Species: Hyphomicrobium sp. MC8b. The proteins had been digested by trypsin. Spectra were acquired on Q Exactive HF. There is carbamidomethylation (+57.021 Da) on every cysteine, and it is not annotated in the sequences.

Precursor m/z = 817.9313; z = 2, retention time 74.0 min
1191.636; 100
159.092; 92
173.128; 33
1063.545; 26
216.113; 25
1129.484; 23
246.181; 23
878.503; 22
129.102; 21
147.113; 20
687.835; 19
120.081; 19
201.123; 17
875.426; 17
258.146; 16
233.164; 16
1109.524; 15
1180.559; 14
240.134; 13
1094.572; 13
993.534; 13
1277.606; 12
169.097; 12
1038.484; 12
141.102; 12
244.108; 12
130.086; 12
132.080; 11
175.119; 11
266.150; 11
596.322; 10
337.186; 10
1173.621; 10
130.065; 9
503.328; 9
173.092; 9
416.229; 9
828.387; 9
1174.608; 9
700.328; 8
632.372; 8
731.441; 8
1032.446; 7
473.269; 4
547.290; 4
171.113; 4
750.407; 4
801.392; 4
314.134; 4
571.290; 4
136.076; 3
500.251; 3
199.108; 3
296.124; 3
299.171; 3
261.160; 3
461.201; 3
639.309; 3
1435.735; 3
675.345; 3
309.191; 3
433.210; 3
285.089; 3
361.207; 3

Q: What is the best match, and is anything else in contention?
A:
1) SLGWPTDFVELSRK	secure

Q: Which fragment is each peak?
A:
- y10, 1191.636
- Imm-W, 159.092
- a2, 173.128
- int. GW-CO, 216.113
- y7, 878.503
- y1-H2O, 129.102
- y1, 147.113
- Imm-F, 120.081
- b2, 201.123
- b3, 258.146
- b3-H2O, 240.134
- y9, 1094.572
- y8, 993.534
- int. GW, 244.108
- y1-NH3, 130.086
- y10++, 596.322
- y10-H2O, 1173.621
- y4, 503.328
- y10-NH3, 1174.608
- y5, 632.372
- y6, 731.441
- int. LG, 171.113
- int. PTD, 314.134
- int. PT, 199.108
- int. PTD-H2O, 296.124
- int. PTDF, 461.201

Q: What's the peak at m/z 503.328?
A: The ion observed at m/z 503.328 is y4. It represents the last 4 residues (LSRK), charge 1+.

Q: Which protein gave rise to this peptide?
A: Phasin domain-containing protein (HYPDE_24398, N0B943, Hyphomicrobium denitrificans), residues 96 to 109.